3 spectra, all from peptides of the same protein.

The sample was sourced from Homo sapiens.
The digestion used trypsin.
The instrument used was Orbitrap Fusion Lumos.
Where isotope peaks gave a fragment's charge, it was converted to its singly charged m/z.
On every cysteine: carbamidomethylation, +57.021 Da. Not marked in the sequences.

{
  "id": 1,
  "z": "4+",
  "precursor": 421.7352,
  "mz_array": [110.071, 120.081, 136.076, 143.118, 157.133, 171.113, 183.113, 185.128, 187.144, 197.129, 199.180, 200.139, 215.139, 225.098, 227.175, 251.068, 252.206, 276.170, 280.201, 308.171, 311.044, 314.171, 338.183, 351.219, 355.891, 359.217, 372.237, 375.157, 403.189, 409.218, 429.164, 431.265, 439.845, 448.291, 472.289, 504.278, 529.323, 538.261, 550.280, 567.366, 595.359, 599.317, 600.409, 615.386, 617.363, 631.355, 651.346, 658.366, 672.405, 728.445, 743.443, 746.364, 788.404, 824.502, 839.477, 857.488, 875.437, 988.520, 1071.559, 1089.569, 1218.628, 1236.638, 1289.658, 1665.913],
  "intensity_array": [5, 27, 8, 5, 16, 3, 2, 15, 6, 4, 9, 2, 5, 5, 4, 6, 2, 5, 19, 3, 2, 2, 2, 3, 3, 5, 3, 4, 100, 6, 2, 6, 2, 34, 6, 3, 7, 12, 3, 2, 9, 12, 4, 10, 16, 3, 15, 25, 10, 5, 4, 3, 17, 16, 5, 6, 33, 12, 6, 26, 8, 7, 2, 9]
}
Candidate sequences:
1) R(+10)LPAFTLSHLESHR(+10) | very high, 99%
Marked peaks: y1 +R(+10) (185.128) | y3 +SH (409.218) | y4 +E (538.261) | y5 +L (651.346) | y6 +H (788.404) | y7 +S (875.437) | y8 +L (988.520) | y9 +T (1089.569) | y10 +F (1236.638) | b2 +R(+10)L (280.201) | b4 +PA (448.291) | b5 +F (595.359) | y9-H2O (1071.559) | y10-H2O (1218.628) | y11-H2O (1289.658) | b4-NH3 (431.265) | a2 (252.206) | a5 (567.366) | int TL-CO (187.144) | int TL-H2O (197.129) | int TL (215.139) | int SH (225.098) | int LSH (338.183) | imm(H) (110.071) | imm(F) (120.081)

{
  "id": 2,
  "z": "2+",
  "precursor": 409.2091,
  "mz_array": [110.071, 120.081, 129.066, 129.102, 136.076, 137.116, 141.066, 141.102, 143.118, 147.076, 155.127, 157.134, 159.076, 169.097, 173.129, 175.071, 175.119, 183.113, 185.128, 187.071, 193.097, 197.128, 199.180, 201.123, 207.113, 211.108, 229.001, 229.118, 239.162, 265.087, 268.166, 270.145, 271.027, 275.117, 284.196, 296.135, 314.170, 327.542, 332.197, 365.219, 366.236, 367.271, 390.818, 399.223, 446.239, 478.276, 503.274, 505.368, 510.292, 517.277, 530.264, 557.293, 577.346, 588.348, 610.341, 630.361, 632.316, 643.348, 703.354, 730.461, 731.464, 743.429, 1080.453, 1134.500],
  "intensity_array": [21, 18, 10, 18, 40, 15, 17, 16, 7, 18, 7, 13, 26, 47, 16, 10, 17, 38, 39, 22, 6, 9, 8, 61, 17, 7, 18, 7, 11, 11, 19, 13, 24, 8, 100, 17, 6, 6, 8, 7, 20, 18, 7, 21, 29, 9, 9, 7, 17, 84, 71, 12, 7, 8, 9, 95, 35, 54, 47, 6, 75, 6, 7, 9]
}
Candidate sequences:
1) SSIMDVR(+10) | very high, 99%
Marked peaks: y1 +R(+10) (185.128) | y2 +V (284.196) | y3 +D (399.223) | y4 +M (530.264) | y5 +I (643.348) | b2 +SS (175.071) | b3-H2O (270.145) | a2 (147.076)

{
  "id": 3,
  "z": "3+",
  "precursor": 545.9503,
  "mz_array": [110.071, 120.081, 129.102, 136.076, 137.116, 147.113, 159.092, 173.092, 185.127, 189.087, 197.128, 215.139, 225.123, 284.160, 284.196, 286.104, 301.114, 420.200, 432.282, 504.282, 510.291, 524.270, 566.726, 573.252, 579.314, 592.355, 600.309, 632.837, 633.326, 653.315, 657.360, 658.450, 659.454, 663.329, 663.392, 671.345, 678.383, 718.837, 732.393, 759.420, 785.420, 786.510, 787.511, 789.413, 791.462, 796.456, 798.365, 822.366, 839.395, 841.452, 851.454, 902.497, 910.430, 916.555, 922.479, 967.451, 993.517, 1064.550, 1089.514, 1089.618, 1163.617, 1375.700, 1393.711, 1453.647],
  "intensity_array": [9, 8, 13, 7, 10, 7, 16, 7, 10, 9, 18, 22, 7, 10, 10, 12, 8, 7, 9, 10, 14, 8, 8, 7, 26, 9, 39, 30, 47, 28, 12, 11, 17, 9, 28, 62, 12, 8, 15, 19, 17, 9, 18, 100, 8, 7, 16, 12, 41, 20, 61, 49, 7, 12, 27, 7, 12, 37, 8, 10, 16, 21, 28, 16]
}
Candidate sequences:
1) ELETVAAHQFPEVR(+10) | very high, 99%
Marked peaks: y1 +R(+10) (185.127) | y2 +V (284.196) | y4 +PE (510.291) | y5 +F (657.360) | y6 +Q (785.420) | y7 +H (922.479) | y8 +A (993.517) | y9 +A (1064.550) | y10 +V (1163.617) | y11^2 +T (632.837) | y12 +E (1393.711) | y9-NH3^2 (524.270) | y12-H2O (1375.700) | b2-H2O (225.123) | a2 (215.139) | imm(H) (110.071) | imm(F) (120.081)

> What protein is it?
BOS complex subunit NCLN (NCLN, Q969V3).

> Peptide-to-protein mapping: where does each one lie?
ELETVAAHQFPEVR (340-353), RLPAFTLSHLESHR (379-392), SSIMDVR (397-403).

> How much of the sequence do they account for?
They cover 35 of 563 residues (6%).